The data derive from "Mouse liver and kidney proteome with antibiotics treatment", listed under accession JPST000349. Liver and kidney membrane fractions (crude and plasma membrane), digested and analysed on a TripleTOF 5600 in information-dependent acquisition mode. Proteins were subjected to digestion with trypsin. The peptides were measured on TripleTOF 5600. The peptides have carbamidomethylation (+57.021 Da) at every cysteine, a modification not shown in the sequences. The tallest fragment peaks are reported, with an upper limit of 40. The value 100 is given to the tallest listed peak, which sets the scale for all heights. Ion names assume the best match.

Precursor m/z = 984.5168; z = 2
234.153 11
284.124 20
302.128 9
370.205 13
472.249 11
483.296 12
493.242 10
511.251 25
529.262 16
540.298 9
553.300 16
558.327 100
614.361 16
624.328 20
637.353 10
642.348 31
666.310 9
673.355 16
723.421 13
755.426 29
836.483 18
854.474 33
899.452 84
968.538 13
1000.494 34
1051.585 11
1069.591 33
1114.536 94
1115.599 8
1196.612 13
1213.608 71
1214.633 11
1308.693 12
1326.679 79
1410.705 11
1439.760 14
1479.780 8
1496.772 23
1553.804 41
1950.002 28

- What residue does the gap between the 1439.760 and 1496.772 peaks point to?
  Subtraction gives 57.012, which matches the residue mass of glycine (G) (57.021).

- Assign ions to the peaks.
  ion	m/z
y5	558.33
y6 +D	673.36
y8 +PE	899.45
y9 +T	1000.49
y10 +N	1114.54
y11 +V	1213.61
y12 +L	1326.68
y13 +I	1439.76
y14 +G	1496.77
y15 +G	1553.80
b5	472.25
b6 +G	529.26
b7 +I	642.35
b8 +L	755.43
b10 +VN	968.54
b11 +T	1069.59
b14 +PED	1410.71
y12-H2O	1308.69
y14-NH3	1479.78
b3-H2O	284.12
b6-H2O	511.25
b7-H2O	624.33
b9-H2O	836.48
b11-H2O	1051.59
int PEDPNL	666.31

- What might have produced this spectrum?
  ATEIGGILVNTPEDPNLSK - confident, 99%

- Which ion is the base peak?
  m/z 558.327 is labelled y5, which refers to the last 5 residues (PNLSK), charge 1+.

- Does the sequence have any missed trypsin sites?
  None were missed.

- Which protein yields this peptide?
  Bifunctional epoxide hydrolase 2 (Ephx2, P34914), residues 421 to 439.